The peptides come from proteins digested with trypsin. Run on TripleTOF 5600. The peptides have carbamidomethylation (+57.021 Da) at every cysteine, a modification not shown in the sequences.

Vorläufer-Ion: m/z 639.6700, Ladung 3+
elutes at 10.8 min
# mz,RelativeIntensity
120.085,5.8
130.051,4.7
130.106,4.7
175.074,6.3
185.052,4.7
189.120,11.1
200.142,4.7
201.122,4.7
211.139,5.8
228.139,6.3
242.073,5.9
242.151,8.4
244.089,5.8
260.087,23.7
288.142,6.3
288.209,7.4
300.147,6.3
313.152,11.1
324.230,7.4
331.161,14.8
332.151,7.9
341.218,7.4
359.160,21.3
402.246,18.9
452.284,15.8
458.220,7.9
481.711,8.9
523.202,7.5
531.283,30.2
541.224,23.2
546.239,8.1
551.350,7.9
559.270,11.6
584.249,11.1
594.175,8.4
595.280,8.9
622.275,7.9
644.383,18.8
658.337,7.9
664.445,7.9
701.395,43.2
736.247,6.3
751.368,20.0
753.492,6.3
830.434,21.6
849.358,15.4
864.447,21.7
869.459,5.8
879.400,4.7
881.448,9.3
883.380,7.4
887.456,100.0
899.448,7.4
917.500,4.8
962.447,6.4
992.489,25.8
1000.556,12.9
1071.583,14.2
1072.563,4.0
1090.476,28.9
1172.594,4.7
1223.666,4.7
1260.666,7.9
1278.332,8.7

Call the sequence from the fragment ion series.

Precursor record: m/z 639.6700 | charge 3+ | neutral mass 1915.988 Da.

Starting from water plus a proton (19.018), the y series reads from the C-terminus:
y2 288.209: +269.191 = perhaps L/I + R (order unknown)
y3 402.246: +114.037 = N
y4 531.283: +129.037 = E
y5 644.383: +113.100 = L/I
y6 701.395: +57.012 = G
y7 830.434: +129.039 = E
y8 887.456: +57.022 = G
y9 1000.556: +113.100 = L/I
y10 1071.583: +71.027 = A
From: last y ion; to: whole peptide (MH+); difference: 845.41 = a gap, left open

From a start of one proton (1.007), the b ions read from the N-terminal end:
b? 260.087: +259.080 = perhaps C(+57.02) + V, or M + Q (order unknown)
b? 359.160: +99.073 = V
b? 458.220: +99.060 = V
b? 559.270: +101.050 = T
b? 658.337: +99.067 = V

Given the precursor mass, the b ion at 658.337 and the y ion at 1071.583 break bonds that are 188.08 apart: perhaps S + T (order unknown)

The steps fix (259.080 Da)VVTV(188.08 Da)ALGEGLEN(269.191 Da), where a mass stands for residues that they leave open. I and L are not distinguished.

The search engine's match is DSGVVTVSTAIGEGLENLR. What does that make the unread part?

259.080 Da is DSG, whose residues add up to 259.080.
188.08 Da is ST, whose residues add up to 188.080.
269.191 Da is LR, whose residues add up to 269.185.
The whole peptide comes to 1915.985 Da, against 1915.988 measured.

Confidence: confident
Peaks accounted for: 288.209 [y2 +LR], 402.246 [y3 +N], 531.283 [y4 +E], 644.383 [y5 +L], 701.395 [y6 +G], 830.434 [y7 +E], 887.456 [y8 +G], 1000.556 [y9 +I], 1071.583 [y10 +A], 260.087 [b3 +DSG], 359.160 [b4 +V], 458.220 [b5 +V], 559.270 [b6 +T], 658.337 [b7 +V], 869.459 [y8-18], 185.052 [b2-18], 242.073 [b3-18], 899.448 [b10-18], 175.074 [a2], 331.161 [a4], 201.122 [int. VT], 242.151 [int. AIG]